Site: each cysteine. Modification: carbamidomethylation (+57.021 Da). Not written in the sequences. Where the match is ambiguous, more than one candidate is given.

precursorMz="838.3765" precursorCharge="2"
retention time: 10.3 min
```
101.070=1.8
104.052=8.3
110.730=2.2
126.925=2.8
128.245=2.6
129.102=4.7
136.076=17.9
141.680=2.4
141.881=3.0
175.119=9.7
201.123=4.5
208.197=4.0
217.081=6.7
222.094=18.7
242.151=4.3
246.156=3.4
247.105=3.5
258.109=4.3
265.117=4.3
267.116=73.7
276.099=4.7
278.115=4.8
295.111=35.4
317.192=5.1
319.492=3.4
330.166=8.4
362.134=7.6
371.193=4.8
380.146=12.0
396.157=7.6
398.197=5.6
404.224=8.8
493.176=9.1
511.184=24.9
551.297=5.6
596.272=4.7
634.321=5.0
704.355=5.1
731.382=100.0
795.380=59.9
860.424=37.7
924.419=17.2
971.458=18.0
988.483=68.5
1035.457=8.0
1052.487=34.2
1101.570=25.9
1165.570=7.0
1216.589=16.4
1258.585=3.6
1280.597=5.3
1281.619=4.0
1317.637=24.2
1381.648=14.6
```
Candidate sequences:
1) MYTDIQEPM(ox)FSAAR - confident
Mods: oxidation on M9
Elemental formula: C72H110N18O24S2
Theoretical neutral mass: 1674.7382 Da
Mass error: +0.2 ppm
Share of listed intensity explained: 88%
Bonds covered: 11 of 13
Measured neutral mass: 1674.738 Da
Peak assignments:
```
101.070=1.8 (Q immonium)
104.052=8.3 (M immonium)
110.730=2.2 (n/a)
126.925=2.8 (n/a)
128.245=2.6 (n/a)
129.102=4.7 (n/a)
136.076=17.9 (Y immonium)
141.680=2.4 (n/a)
141.881=3.0 (n/a)
175.119=9.7 (y1+)
201.123=4.5 (n/a)
208.197=4.0 (n/a)
217.081=6.7 (internal-TD)
222.094=18.7 (n/a)
242.151=4.3 (internal-IQ)
246.156=3.4 (y2+)
247.105=3.5 (internal-YT-H2O)
258.109=4.3 (internal-QE)
265.117=4.3 (internal-YT)
267.116=73.7 (a2+)
276.099=4.7 (n/a)
278.115=4.8 (n/a)
295.111=35.4 (b2+)
317.192=5.1 (y3+)
319.492=3.4 (n/a)
330.166=8.4 (internal-TDI)
362.134=7.6 (internal-YTD-H2O)
371.193=4.8 (internal-IQE)
380.146=12.0 (internal-YTD)
396.157=7.6 (b3+)
398.197=5.6 (y7++)
404.224=8.8 (y4+)
493.176=9.1 (b4-H2O+)
511.184=24.9 (b4+)
551.297=5.6 (y5+)
596.272=4.7 (n/a)
634.321=5.0 (n/a)
704.355=5.1 (n/a)
731.382=100.0 (y7-CH4SO+)
795.380=59.9 (y7+)
860.424=37.7 (y8-CH4SO+)
924.419=17.2 (y8+)
971.458=18.0 (n/a)
988.483=68.5 (y9-CH4SO+)
1035.457=8.0 (y9-NH3+)
1052.487=34.2 (y9+)
1101.570=25.9 (y10-CH4SO+)
1165.570=7.0 (y10+)
1216.589=16.4 (y11-CH4SO+)
1258.585=3.6 (n/a)
1280.597=5.3 (y11+)
1281.619=4.0 (n/a)
1317.637=24.2 (y12-CH4SO+)
1381.648=14.6 (y12+)
```

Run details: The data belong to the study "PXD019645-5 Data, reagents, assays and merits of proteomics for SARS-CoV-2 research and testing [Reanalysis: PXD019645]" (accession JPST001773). Digestion protease: trypsin. The peptides were measured on Orbitrap Fusion Lumos.